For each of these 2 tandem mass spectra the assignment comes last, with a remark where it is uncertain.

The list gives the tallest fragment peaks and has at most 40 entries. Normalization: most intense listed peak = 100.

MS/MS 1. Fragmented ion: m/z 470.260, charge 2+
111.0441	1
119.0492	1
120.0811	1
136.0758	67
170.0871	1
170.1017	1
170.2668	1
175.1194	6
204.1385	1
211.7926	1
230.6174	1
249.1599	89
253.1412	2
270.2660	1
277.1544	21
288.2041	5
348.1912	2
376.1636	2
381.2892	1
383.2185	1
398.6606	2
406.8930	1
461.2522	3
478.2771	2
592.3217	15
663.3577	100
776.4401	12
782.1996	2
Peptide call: YIANRFR (prob. 70%); else something unlisted (prob. 30%)
Ion assignments: {"120.0811": "immonium F", "136.0758": "immonium Y", "175.1194": "y1", "249.1599": "a2", "277.1544": "b2", "348.1912": "b3", "461.2522": "p-H2O^2", "478.2771": "y3", "592.3217": "y4", "663.3577": "y5", "776.4401": "y6"}

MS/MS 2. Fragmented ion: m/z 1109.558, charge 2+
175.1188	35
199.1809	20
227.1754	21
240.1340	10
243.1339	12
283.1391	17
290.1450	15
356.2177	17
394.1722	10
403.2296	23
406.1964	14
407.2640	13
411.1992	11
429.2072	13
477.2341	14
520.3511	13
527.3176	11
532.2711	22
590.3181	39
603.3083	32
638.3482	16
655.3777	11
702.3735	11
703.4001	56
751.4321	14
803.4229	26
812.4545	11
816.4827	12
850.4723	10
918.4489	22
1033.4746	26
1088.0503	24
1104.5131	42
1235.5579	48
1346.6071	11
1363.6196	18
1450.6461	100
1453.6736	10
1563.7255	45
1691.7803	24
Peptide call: LIEK(+43.01)QISQMADDTVAELDR (prob. 60%); else (+43.01)-LIEKQISQMADDTVAELDR (prob. 35%)
Ion assignments for the first candidate: {"175.1188": "y1", "199.1809": "a2", "227.1754": "b2", "243.1339": "int. IE", "290.1450": "y2", "356.2177": "b3", "403.2296": "y3", "411.1992": "int. EK(+43.01)Q-H2O", "429.2072": "int. EK(+43.01)Q", "527.3176": "b4", "532.2711": "y4", "603.3083": "y5", "638.3482": "b5-NH3", "655.3777": "b5", "702.3735": "y6", "751.4321": "b6-NH3", "803.4229": "y7", "918.4489": "y8", "1033.4746": "y9", "1104.5131": "y10", "1235.5579": "y11", "1363.6196": "y12", "1450.6461": "y13", "1563.7255": "y14", "1691.7803": "y15"}

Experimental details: The sample comes from Homo sapiens. The peptides result from digestion with trypsin. The fragments were produced by HCD.